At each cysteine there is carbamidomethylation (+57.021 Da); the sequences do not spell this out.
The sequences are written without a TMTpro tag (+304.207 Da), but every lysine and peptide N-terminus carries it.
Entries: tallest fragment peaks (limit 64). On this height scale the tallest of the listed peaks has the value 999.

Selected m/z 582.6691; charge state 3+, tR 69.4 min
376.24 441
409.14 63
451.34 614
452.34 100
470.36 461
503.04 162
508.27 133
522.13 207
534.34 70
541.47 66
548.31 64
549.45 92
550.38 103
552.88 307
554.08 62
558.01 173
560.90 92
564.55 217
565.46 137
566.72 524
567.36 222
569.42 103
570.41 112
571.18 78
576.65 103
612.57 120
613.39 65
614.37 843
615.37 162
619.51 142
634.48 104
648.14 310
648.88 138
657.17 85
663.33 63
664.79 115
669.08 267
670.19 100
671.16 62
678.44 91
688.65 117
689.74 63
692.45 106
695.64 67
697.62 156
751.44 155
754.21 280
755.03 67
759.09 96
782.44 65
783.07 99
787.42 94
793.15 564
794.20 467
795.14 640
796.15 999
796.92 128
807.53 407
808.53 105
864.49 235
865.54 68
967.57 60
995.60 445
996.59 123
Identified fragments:
- 451.34: y1 +K
- 614.37: y2 +Y
- 751.44: y3 +H
- 376.24: y3^2
- 470.36: y5^2 +GM
- 664.79: y8^2 +FLE
- 678.44: b3 +LFL
- 807.53: b4 +E
- 864.49: b5 +G
- 995.60: b6 +M
- 566.72: b7^2 +H
- 648.14: b8^2 +Y
- 558.01: b7-H2O^2
- 452.34: y1 M+1
- 615.37: y2 M+1
- 808.53: b4 M+1
- 865.54: b5 M+1
- 996.59: b6 M+1
Top hit: LFLEGMHYK
Match probability: 0.99
Elemental formula: C70[13C]14H130N14[15N]4O19S | Monoisotopic mass: 1744.9831 Da | Intensity explained: 41% | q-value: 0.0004 | Protein match: Rab5 GDP/GTP exchange factor (RABGEF1, Q9UJ41) | Position in protein: 162-170 | Species: Homo sapiens | Observed mass: 1744.985 Da | Residues whose order the peaks leave open: F2-L3

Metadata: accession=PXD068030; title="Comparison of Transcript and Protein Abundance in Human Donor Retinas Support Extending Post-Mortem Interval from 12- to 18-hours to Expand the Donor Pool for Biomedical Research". The biological material was derived from Homo sapiens. The sample: material: retina (macular punch inferior to fovea); mixed in multiplex: post-mortem interval 12 h and 18 h, 7 donors; fraction: high pH fraction 34% acetonitrile. The digest was prepared with trypsin. Instrument: Orbitrap Eclipse; fragmentation: CID. The fragment scans are low resolution (about ±0.5 m/z).